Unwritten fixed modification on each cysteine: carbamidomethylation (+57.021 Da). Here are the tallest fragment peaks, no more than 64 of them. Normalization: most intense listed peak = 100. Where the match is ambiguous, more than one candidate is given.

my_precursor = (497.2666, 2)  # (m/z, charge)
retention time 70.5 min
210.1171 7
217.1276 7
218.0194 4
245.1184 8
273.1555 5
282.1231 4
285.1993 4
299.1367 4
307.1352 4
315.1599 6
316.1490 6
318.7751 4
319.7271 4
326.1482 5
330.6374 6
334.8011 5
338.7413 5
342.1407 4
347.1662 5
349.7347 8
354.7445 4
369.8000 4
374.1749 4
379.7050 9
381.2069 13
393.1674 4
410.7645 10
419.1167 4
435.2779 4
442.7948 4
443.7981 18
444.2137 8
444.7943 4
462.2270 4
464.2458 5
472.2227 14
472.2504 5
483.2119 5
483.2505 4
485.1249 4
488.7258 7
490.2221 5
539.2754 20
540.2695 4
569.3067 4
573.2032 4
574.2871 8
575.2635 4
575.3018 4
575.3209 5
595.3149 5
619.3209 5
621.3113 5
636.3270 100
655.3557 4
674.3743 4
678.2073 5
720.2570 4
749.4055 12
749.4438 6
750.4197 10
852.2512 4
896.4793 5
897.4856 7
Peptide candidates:
  PFLPGTSFK - 99%
Molecular formula: C49H72N10O12
Precursor mass error: -14.6 ppm
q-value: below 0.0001
Precursor neutral mass: 992.519 Da
Cleavage: one end was not made by the enzyme
Order taken from the database: G5-T6, S7-K9
Annotation: [(217.1276, "a2+"), (381.2069, "y3+"), (464.2458, "y4-H2O+"), (490.2221, "int(PGTSF)"), (539.2754, "y5+"), (595.3149, "b6-H2O+"), (636.3270, "y6+"), (749.4055, "y7+"), (896.4793, "y8+")]

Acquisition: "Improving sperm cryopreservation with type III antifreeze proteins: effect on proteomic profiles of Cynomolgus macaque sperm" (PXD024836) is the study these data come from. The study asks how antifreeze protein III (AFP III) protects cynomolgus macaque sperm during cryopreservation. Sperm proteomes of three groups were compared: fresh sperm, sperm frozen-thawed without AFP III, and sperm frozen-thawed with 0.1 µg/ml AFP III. Sample conditions: organism: Macaca fascicularis; material: sperm. The proteins were cleaved with trypsin. Instrument used: timsTOF Pro.